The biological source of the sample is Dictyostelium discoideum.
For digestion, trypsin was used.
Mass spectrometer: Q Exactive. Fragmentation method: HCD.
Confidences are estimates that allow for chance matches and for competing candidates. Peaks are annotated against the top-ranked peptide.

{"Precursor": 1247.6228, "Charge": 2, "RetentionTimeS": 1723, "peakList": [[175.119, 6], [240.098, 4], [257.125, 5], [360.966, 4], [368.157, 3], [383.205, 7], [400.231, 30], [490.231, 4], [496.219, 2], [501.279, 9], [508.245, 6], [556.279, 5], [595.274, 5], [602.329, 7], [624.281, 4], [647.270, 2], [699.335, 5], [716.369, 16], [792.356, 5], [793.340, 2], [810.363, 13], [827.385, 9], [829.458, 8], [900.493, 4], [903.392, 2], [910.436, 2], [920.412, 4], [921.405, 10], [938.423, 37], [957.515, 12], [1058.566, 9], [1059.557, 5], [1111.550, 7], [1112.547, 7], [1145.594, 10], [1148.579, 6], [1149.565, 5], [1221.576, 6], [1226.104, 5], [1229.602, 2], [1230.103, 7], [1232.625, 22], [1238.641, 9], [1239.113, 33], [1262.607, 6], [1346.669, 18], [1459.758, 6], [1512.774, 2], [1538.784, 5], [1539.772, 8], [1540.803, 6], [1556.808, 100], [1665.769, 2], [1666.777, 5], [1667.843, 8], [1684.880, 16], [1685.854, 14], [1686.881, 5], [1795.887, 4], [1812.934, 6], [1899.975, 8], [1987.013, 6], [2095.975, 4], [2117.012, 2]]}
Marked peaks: {"y1 +R": 175.119, "y3 +PQ": 400.231, "y4 +T": 501.279, "y5 +T": 602.329, "y6 +N": 716.369, "y7 +I": 829.458, "y8 +A": 900.493, "y9 +G": 957.515, "y10 +T": 1058.566, "y11 +S": 1145.594, "y12 +S": 1232.625, "y13 +N": 1346.669, "y14 +L": 1459.758, "y15 +P": 1556.808, "y16 +Q": 1684.880, "y17 +Q": 1812.934, "y18 +S": 1899.975, "y19 +S": 1987.013, "b4": 508.245, "b5 +S": 595.274, "b7 +SQ": 810.363, "b8 +Q": 938.423, "b11 +PLN": 1262.607, "b16": 1665.769, "y3-NH3": 383.205, "y6-NH3": 699.335, "y15-H2O": 1538.784, "y15-NH3": 1539.772, "y16-NH3": 1667.843, "y17-NH3": 1795.887, "b4-H2O": 490.231, "b7-H2O": 792.356, "b7-NH3": 793.340, "b8-H2O": 920.412, "b8-NH3": 921.405, "a8": 910.436, "precursor-NH3++": 1239.113, "int(QQ)": 257.125}
Peptide matches:
- KYSESSQQPLNSSTGAINTTPQR [99%]
Theoretical neutral mass: 2493.2096 Da | Matched intensity: 78% | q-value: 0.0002 | Organism: Dictyostelium discoideum | Precursor neutral mass: 2493.231 Da | Residues whose order the peaks leave open: K1-E4, P21-Q22